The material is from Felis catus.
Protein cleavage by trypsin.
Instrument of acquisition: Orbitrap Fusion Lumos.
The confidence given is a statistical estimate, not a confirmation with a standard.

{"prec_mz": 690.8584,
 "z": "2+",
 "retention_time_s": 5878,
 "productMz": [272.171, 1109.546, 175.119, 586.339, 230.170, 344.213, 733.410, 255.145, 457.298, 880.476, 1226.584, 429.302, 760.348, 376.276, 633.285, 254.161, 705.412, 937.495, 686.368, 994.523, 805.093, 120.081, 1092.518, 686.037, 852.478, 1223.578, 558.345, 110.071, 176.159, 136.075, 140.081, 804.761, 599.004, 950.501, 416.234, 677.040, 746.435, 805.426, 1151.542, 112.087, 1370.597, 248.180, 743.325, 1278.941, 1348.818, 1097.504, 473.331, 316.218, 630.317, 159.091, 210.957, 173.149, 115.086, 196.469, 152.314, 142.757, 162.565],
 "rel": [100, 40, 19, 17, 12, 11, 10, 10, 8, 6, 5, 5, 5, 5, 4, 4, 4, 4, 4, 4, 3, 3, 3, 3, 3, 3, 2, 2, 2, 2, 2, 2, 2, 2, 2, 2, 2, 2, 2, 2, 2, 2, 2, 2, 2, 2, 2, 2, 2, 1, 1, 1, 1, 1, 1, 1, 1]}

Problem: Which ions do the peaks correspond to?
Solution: [(112.09, "immonium R-NH3"), (120.08, "immonium F"), (175.12, "y1"), (230.17, "cleaved tag"), (254.16, "y2-H2O"), (255.15, "y2-NH3"), (272.17, "y2"), (316.22, "a1"), (344.21, "b1"), (429.30, "a2"), (457.30, "b2"), (558.35, "a3"), (586.34, "b3"), (705.41, "a4"), (733.41, "b4"), (852.48, "a5"), (880.48, "b5"), (937.50, "b6"), (994.52, "b7"), (1092.52, "b8-NH3"), (1109.55, "b8")]

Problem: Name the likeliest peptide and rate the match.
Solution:
* [TMT6plex]-NIEFFGGDPR | 0.99

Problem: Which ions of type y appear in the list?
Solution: y1 and y2.

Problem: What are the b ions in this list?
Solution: b1, b2, b3, b4, b5, b6, b7 and b8.

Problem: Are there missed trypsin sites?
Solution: The peptide contains none.